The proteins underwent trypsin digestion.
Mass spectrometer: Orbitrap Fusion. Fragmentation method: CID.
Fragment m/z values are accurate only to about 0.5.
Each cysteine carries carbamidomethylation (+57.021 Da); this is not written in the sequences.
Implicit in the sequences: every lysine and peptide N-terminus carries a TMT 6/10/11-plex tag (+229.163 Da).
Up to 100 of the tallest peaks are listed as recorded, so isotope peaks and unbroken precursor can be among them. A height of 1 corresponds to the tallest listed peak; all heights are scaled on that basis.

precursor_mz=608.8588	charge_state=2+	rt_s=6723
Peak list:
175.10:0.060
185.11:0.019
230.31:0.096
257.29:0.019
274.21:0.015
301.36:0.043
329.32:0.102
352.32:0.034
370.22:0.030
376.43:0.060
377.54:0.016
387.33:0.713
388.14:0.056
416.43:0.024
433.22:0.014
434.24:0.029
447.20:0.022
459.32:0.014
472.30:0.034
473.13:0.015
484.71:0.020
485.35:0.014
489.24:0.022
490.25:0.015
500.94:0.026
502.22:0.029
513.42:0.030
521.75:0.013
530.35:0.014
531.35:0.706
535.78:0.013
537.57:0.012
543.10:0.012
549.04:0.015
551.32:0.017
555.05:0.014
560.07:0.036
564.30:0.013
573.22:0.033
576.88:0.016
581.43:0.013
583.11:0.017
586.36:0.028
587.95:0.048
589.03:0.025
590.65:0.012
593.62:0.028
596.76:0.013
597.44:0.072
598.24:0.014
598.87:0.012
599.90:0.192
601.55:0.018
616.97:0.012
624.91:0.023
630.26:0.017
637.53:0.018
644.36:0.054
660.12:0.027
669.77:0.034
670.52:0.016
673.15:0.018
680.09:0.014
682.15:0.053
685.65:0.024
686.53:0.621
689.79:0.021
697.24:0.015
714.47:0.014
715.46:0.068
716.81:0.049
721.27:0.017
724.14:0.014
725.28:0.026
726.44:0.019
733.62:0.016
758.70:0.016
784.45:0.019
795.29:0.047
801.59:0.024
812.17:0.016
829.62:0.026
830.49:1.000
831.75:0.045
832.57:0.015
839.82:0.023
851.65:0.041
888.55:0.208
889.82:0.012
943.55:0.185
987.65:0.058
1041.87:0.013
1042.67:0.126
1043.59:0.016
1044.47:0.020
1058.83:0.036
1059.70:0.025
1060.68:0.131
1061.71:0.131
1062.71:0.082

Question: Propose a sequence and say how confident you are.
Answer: VSDLADLVR [very high]

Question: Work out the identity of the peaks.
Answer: y1 175.10, a1 301.36, b1 329.32, y3-NH3 370.22, y3 387.33, y3 13C 388.14, b2 416.43, b3-H2O 513.42, b3 531.35, prec-H2O(2+) 599.90, b4 644.36, y6 686.53, b5 715.46, y7 801.59, b6 830.49, y8 888.55, b7 943.55, b8 1042.67, b8 13C 1043.59

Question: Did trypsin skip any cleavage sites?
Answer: There are none.

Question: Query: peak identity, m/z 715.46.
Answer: Peak m/z 715.46 -> b5: the first 5 residues (VSDLA), charge 1+.

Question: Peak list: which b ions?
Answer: b1, b2, b3, b4, b5, b6, b7 and b8.